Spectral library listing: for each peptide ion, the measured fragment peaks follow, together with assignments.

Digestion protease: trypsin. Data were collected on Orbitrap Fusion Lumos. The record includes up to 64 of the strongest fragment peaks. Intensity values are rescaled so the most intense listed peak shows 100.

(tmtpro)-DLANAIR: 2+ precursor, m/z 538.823
175.119 29 y1+
226.822 12
230.169 3
233.181 1
254.150 1
257.124 1 int. ANA
271.176 7 y2-NH3+
287.100 1
288.203 4 y2+
294.120 2
299.170 4 int. LAN
302.685 3
305.214 1 whole tag
325.187 1
342.213 6 y3-NH3+
359.240 5 y3+
359.707 5
370.208 4 int. LANA
395.225 4
400.185 2
404.193 1
420.241 17 b1+
429.258 2
439.229 2
443.227 1
456.256 7 y4-NH3+
473.282 3 y4+
483.291 1
505.331 2 a2+
517.813 1
527.293 2 y5-NH3+
529.817 4 p-H2O++
530.310 3 p-NH3++
533.325 15 b2+
544.319 5 y5+
604.362 19 b3+
611.280 3
615.285 1
634.322 1
640.379 4 y6-NH3+
657.403 83 y6+
667.388 1
690.409 2 a4+
718.405 27 b4+
741.393 1
755.404 2
761.446 5 a5+
772.430 4
789.442 31 b5+
844.462 6
847.473 7
874.533 1
882.450 1
897.486 2
898.476 16
904.494 12
915.500 100
919.508 56
921.518 70
943.495 8
950.515 8
Estimated probability: 99%

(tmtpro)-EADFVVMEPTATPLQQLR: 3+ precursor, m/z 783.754
226.822 100
261.090 6
305.214 3 whole tag
339.202 6 int. PLQ
356.144 5
403.532 4
410.217 10
433.733 14
451.320 31
467.617 4
489.250 5
501.780 3
505.292 4 b2+
524.769 24
552.368 8
564.403 21
567.314 5
580.811 4
581.311 35
620.320 33 b3+
623.408 8
637.853 33
663.471 11
672.873 5
673.369 20
737.891 26
739.389 5 a4+
754.455 35 y6+
767.387 61 b4+
778.499 15
787.431 7
789.442 15
838.462 8 a5+
844.439 5
844.942 24
855.506 18 y7+
866.455 58 b5+
877.570 9
902.524 13
926.542 9 y8+
928.911 4
965.528 23 b6+
965.635 4
1006.609 5
1027.594 9 y9+
1034.120 4
1048.536 5
1066.995 4
1095.594 6
1096.571 5 b7+
1106.066 4
1106.627 11 y10-H2O+
1124.638 55 y10+
1126.628 5
1156.066 4
1161.609 10
1235.667 6 y11-H2O+
1253.679 8 y11+
1274.696 4
1385.719 6
1474.777 5
2161.794 5
2345.956 5
Estimated probability: 99%

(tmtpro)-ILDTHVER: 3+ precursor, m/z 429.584
110.071 31 imm. H
175.119 35 y1+
209.140 5
226.812 17
226.828 40
229.117 5 int. LD
229.167 5
239.113 10 int. TH
270.648 42 y4++
290.645 4
304.161 19 y2+
305.214 26 whole tag
321.171 13 y5++
342.016 15
359.028 49
360.028 100
361.219 7
367.716 10
388.288 8
390.304 19 a1+
403.229 73 y3+
418.298 50 b1+
420.243 10
434.257 13
445.790 8
451.319 16
458.271 12
508.341 3
531.383 19 b2+
540.288 30 y4+
548.298 14
564.404 3
574.428 3
641.335 25 y5+
646.409 40 b3+
669.712 3
695.371 3
697.255 10
701.264 9
703.271 9
703.433 5
707.380 5
713.401 5
729.448 7 b4-H2O+
745.287 6
747.459 13 b4+
756.364 17 y6+
851.437 7 y7-H2O+
852.428 3 y7-NH3+
869.448 22 y7+
933.259 3
982.538 4
1056.451 3
Estimated probability: 99%